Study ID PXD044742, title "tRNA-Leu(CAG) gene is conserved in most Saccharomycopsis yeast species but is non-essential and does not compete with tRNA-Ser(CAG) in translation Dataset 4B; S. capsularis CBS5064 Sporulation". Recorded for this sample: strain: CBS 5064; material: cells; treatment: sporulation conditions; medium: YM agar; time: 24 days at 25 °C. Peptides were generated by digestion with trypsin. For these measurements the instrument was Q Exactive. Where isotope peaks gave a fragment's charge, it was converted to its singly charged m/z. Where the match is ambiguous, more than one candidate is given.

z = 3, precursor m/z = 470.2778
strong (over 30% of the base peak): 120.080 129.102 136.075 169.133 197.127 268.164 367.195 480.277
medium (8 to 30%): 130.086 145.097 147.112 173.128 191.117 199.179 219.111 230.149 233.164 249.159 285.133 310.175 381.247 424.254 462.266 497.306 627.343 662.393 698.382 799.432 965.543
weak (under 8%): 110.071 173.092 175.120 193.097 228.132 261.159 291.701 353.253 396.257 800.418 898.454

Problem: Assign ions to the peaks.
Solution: 147.112 is y1 +K, 310.175 is y2 +Y, 367.195 is y3 +G, 480.277 is y4 +L, 627.343 is y5 +F, 698.382 is y6 +A, 799.432 is y7 +T, 230.149 is b2 +TK, 497.306 is b5 +PVA, 249.159 is b5++, 129.102 is y1-H2O, 130.086 is y1-NH3, 462.266 is y4-H2O, 965.543 is y9-H2O, 145.097 is int(TA-CO), 169.133 is int(PV-CO), 173.092 is int(TA), 191.117 is int(AF-CO), 197.127 is int(PV), 219.111 is int(AF), 233.164 is int(FL-CO), 261.159 is int(FL), 268.164 is int(PVA), 381.247 is int(PVAL), 396.257 is int(KPVA), 120.080 is immonium F, 136.075 is immonium Y

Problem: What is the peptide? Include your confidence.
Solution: TKPVALTAFLGYK
Posterior probability: 99%
Competing matches: none

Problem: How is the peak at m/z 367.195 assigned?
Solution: Ion y3 is the peak at m/z 367.195: the last 3 residues (GYK), charge 1+.

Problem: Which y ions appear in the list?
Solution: y1, y2, y3, y4, y5, y6 and y7.

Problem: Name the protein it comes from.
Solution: Large ribosomal subunit protein uL3 (DASC09_044400, A0AAV5QS49, Saccharomycopsis crataegensis), residues 38 to 50.

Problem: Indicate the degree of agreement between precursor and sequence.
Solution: The computed m/z is 470.2781; the error is therefore -0.7 ppm.